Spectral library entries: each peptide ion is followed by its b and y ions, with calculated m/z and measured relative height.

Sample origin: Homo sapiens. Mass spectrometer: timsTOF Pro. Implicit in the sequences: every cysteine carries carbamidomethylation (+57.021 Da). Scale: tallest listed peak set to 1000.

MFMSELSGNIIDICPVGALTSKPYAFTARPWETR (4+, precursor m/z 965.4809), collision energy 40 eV
    279.116 768 "b2"
    497.189 571 "b4"
    739.315 536 "b6"
    747.878 1000 "y12++"
    1026.537 1000 "y18++"
    1110.496 714 "b10"
    1124.597 964 "y20++"
    1204.613 911 "y21++"
    1231.610 411 "b23++"
    1431.752 482 "y25++"
    1472.718 571 "b27++"

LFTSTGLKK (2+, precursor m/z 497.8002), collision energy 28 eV
    261.160 301 "b2"
    275.208 296 "y2"
    362.207 275 "b3"
    445.313 138 "y4"
    449.239 265 "b4"
    546.361 398 "y5"
    607.309 296 "b6"
    633.393 260 "y6"
    734.441 1000 "y7"
    881.509 377 "y8"

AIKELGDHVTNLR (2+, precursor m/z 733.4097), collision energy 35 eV
    442.266 106 "b4"
    503.294 1000 "y4"
    555.350 612 "b5"
    602.362 459 "y5"
    612.372 235 "b6"
    727.398 224 "b7"
    739.421 129 "y6"
    854.448 424 "y7"
    864.457 529 "b8"
    911.469 600 "y8"
    963.526 529 "b9"
    1024.553 235 "y9"
    1153.596 459 "y10"
    1281.691 129 "y11"

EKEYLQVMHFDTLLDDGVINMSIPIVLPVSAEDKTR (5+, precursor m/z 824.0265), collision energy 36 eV
    387.187 517 "b3"
    404.262 758 "y3"
    453.238 483 "y8++"
    501.764 517 "y9++"
    511.255 571 "b8++"
    519.289 1000 "y4"
    550.251 231 "b4"
    558.306 406 "y10++"
    579.784 813 "b9++"
    712.909 758 "y13++"
    769.451 494 "y14++"
    812.967 220 "y15++"
    878.487 450 "y16++"
    905.469 626 "y8"
    931.953 121 "b15++"
    935.509 308 "y17++"
    1002.521 615 "y9"
    1017.977 341 "b17++"
    1067.512 198 "b18++"
    1115.605 363 "y10"
    1181.075 231 "b20++"
    1214.674 220 "y11"

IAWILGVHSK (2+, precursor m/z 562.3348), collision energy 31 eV
    234.145 889 "y2"
    371.204 1000 "y3"
    371.208 349 "b3"
    470.272 198 "y4"
    484.292 389 "b4"
    527.294 405 "y5"
    640.378 460 "y6"
    753.462 428 "y7"
    753.466 397 "b7"
    939.541 182 "y8"
    1010.578 365 "y9"

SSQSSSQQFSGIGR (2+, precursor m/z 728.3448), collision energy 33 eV
    232.140 381 "y2"
    303.130 492 "b3"
    345.224 433 "y3"
    390.162 485 "b4"
    402.246 358 "y4"
    477.194 75 "b5"
    489.278 448 "y5"
    636.346 507 "y6"
    764.405 455 "y7"
    820.343 321 "b8"
    892.464 67 "y8"
    967.412 202 "b9"
    979.496 1000 "y9"
    1054.444 97 "b10"
    1066.528 388 "y10"
    1153.560 575 "y11"
    1224.549 157 "b12"
    1281.618 321 "y12"
    1368.650 276 "y13"

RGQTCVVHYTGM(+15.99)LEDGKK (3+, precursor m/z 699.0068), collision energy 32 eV
    469.735 987 "b8++"
    551.267 607 "b9++"
    601.790 354 "b10++"
    603.267 671 "b5"
    689.383 380 "y6"
    702.335 367 "b6"
    801.404 519 "b7"
    882.396 1000 "b15++"
    893.440 607 "y8"
    910.906 722 "b16++"
    974.954 797 "b17++"
    994.487 557 "y9"
    1519.714 127 "b13"

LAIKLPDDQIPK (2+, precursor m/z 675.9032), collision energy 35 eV
    244.166 667 "y2"
    298.213 618 "b3"
    357.250 853 "y3"
    426.307 186 "b4"
    485.308 549 "y4"
    539.392 912 "b5"
    600.335 480 "y5"
    636.444 108 "b6"
    715.362 98 "y6"
    751.471 294 "b7"
    812.415 657 "y7"
    866.498 108 "b8"
    925.499 1000 "y8"
    994.557 373 "b9"
    1053.594 579 "y9"
    1107.641 529 "b10"
    1166.678 667 "y10"

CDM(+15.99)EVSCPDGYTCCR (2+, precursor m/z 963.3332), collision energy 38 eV
    335.150 754 "y2"
    423.100 769 "b3"
    495.180 677 "y3"
    552.143 708 "b4"
    596.228 1000 "y4"
    651.211 954 "b5"
    738.243 831 "b6"
    759.291 185 "y5"
    816.313 584 "y6"
    898.274 631 "b7"
    931.340 292 "y7"
    1028.392 508 "y8"
    1110.354 615 "b9"
    1167.375 292 "b10"
    1188.423 369 "y9"
    1275.455 431 "y10"
    1330.438 523 "b11"
    1374.524 554 "y11"
    1431.486 584 "b12"
    1503.566 723 "y12"
    1650.602 539 "y13"